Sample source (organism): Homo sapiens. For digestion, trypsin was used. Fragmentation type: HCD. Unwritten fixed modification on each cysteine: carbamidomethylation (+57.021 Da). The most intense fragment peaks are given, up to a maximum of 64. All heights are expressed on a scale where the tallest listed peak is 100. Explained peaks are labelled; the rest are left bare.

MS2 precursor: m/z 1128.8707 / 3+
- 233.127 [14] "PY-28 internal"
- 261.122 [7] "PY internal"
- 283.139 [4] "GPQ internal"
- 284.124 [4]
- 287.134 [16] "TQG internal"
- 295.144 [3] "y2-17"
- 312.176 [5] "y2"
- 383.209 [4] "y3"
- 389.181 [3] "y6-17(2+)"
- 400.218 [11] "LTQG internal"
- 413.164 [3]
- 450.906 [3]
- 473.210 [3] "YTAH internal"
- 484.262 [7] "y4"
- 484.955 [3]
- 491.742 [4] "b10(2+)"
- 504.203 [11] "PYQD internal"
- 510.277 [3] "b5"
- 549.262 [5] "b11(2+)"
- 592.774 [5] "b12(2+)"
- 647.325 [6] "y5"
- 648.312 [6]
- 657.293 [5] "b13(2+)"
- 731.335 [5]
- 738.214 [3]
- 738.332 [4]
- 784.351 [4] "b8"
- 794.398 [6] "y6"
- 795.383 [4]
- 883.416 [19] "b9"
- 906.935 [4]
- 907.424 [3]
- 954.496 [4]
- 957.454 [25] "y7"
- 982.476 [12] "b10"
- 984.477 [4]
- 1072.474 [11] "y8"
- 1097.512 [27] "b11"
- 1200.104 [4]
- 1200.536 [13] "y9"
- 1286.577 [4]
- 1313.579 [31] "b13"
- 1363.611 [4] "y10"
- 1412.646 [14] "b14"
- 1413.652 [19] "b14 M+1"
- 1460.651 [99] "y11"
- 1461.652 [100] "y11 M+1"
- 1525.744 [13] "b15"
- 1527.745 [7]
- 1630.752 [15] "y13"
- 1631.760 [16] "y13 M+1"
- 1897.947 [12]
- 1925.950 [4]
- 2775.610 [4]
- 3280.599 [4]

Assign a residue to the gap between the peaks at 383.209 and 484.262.
A gap of 101.053 fits threonine (T), residue mass 101.048.

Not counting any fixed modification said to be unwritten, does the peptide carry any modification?
No reportable modification.

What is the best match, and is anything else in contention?
RGPQAGGCVVDSEVLTQGIPYQDYFYTAHR - 0.99

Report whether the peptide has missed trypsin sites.
Yes, 1: after R1.